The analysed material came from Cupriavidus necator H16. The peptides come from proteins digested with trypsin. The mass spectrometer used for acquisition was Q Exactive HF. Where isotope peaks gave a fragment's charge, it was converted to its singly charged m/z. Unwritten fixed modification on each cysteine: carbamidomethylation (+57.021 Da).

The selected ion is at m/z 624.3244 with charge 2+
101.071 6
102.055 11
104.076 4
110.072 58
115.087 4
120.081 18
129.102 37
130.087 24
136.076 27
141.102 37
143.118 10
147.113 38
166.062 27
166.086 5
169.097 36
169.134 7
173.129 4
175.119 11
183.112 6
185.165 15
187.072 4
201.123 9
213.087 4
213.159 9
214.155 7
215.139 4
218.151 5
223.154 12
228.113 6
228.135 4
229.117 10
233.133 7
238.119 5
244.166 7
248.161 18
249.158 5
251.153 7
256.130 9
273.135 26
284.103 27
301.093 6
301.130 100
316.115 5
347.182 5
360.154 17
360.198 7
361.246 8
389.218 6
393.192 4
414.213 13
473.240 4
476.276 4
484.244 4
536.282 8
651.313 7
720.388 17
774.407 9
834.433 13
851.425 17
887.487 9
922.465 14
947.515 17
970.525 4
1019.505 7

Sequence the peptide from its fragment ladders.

Converting the precursor at m/z 624.3244 (2+) to neutral mass gives 1246.634 Da.

With water plus a proton (19.018) as the starting point, the y ladder from the C-terminus reads:
y1 147.113: +128.095 = K
y2 248.161: +101.048 = T
y3 361.246: +113.085 = L/I
y4 476.276: +115.030 = D
y6 720.388: +244.112 = a mass that would fit F + P, or L/I + M
y7 834.433: +114.045 = N
y8 947.515: +113.082 = L/I
Step from the final y ion to the whole peptide (MH+): 300.13 = a mass that would fit H + Y, or N + W

b series (read from the N-terminus; start 1.007, a proton):
b2 301.130: +300.123 = a mass that would fit H + Y, or N + W
b3 414.213: +113.083 = L/I

What the steps support is <300.123>LN<244.112>DLTK; they leave the rest open. L stands for leucine or isoleucine, which have the same mass.

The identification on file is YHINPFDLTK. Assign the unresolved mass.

YH weighs 300.122, for the gap of 300.123.
PF weighs 244.121, for the gap of 244.112.
Total: 1246.635 Da calculated, 1246.634 Da from the precursor.

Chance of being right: 99%
Assignments:
| m/z | ion |
|---|---|
| 147.113 | y1+ |
| 248.161 | y2+ |
| 361.246 | y3+ |
| 476.276 | y4+ |
| 720.388 | y6+ |
| 834.433 | y7+ |
| 947.515 | y8+ |
| 301.130 | b2+ |
| 414.213 | b3+ |
| 129.102 | y1-H2O+ |
| 130.087 | y1-NH3+ |
| 273.135 | a2+ |
| 201.123 | int. DL-CO |
| 215.139 | int. LT |
| 228.135 | int. IN |
| 229.117 | int. DL |
| 360.154 | int. PFD |
| 473.240 | int. PFDL |
| 110.072 | imm H |
| 120.081 | imm F |
| 136.076 | imm Y |